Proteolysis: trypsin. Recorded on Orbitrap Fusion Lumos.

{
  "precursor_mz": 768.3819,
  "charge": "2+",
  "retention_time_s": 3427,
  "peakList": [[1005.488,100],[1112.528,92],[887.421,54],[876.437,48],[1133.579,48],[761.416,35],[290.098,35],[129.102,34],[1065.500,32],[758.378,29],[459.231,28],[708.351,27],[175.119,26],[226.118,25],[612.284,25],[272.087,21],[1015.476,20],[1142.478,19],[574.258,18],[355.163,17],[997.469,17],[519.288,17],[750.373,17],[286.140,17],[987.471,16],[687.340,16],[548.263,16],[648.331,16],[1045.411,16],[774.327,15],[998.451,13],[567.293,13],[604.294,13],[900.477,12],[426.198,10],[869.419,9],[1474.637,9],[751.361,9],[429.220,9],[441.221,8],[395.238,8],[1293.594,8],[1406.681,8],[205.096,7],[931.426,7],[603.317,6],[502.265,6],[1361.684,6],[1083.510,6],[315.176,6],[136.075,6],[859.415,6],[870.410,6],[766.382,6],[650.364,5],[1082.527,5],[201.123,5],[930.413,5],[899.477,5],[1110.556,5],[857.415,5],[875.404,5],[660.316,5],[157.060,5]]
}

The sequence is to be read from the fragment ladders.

At charge 2+, a precursor m/z of 768.3819 gives a neutral mass of 1534.749 Da.

We read the y series from the C-terminus, starting from water plus a proton (19.018):
y1 175.119: +156.101 = R
y? 519.288: +344.169 = a gap of unknown composition
y? 648.331: +129.043 = E
y? 761.416: +113.085 = L/I
y? 876.437: +115.021 = D
y? 1005.488: +129.051 = E
y? 1133.579: +128.091 = K
y? 1361.684: +228.105 = a gap that could be D + L/I, or E + V, or M + P, or N + N
From: last y ion; to: whole peptide (MH+); difference: 174.07 = a mass that would fit S + S

b ions in order from the N-terminus, measured from a proton (1.007):
b? 290.098: +289.091 = a gap that could be C(+57.02) + E
b? 660.316: +370.218 = a gap of unknown composition

Joining the ladders at b 290.098 and y 1361.684: 115.02 = D
Joining the ladders at b 290.098 and y 1133.579: 113.09 = L/I

What the steps support is [gap 174.07]DLKEDLE[gap 344.169]R; they leave the rest open. L = Leu or Ile.

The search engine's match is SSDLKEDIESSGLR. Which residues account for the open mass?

SS weighs 174.064, for the gap of 174.07.
SSGL weighs 344.170, for the gap of 344.169.
The whole peptide comes to 1534.747 Da, against 1534.749 measured.

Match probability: 99%
Annotated peaks: b(2)-H2O at 157.060 | y(1) at 175.119 | b(3)-H2O at 272.087 | b(3) at 290.098 | y(5)-NH3 at 502.265 | y(5) at 519.288 | y(10)++ at 567.293 | y(6) at 648.331 | b(6) at 660.316 | y(7) at 761.416 | y(8)-NH3 at 859.415 | y(8) at 876.437 | y(9)-H2O at 987.471 | y(9) at 1005.488 | y(10) at 1133.579 | y(12) at 1361.684